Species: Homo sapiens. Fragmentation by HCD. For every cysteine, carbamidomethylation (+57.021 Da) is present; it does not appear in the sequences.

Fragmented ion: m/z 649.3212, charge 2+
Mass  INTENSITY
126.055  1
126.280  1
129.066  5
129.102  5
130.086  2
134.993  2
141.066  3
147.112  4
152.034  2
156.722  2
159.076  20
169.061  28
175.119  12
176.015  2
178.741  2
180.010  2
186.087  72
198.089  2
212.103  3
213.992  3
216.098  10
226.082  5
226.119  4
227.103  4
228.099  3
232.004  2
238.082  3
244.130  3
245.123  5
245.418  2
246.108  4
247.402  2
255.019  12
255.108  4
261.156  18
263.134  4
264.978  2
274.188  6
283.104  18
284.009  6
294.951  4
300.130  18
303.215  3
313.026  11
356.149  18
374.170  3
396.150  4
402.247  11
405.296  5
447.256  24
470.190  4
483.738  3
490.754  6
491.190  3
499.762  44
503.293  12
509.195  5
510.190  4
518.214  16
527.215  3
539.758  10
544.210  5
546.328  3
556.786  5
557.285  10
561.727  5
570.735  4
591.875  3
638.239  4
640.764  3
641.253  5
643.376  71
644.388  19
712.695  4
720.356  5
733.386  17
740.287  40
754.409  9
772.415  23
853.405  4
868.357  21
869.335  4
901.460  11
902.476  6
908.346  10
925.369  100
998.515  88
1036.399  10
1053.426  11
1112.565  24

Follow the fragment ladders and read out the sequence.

The neutral mass of the precursor (m/z 649.3212, 2+) is 1296.628 Da.

Start at 19.018 (water plus a proton) and follow the y series from the C-terminus:
y1 147.112: +128.094 = K
y2 261.156: +114.044 = N
y4 447.256: +186.100 = a mass that would fit S + V
y5 546.328: +99.072 = V
y6 643.376: +97.048 = P
y7 772.415: +129.039 = E
y8 901.460: +129.045 = E
y9 998.515: +97.055 = P
y10 1112.565: +114.050 = N
Taking the last y ion from MH+ leaves 185.07 = a mass that would fit A + N, or G + Q

b ions: N-terminus first, starting mass one proton (1.007):
b2 186.087: +185.080 = a mass that would fit A + N, or G + Q
b3 300.130: +114.043 = N

That gives <185.080>NPEEPV<186.100>NK; these steps do not settle the rest.

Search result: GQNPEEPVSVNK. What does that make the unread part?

185.080 Da is GQ, whose residues add up to 185.080.
186.100 Da is SV, whose residues add up to 186.100.
The peptide's calculated mass is 1296.631 Da.

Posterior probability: 99%
Fragment assignments: y1 (147.112), y2 (261.156), y4 (447.256), y5 (546.328), y6 (643.376), y7 (772.415), y8 (901.460), y9 (998.515), y9 2+ (499.762), y10 (1112.565), y10 2+ (556.786), b2 (186.087), b3 (300.130), y1-H2O (129.102), y1-NH3 (130.086), y2-NH3 (244.130), y7-H2O (754.409), y9-H2O 2+ (490.754), b2-NH3 (169.061), b3-NH3 (283.104), b5-NH3 (509.195), b6-NH3 (638.239), int(NP) (212.103), int(PE) (227.103), int(NPEE) (470.190)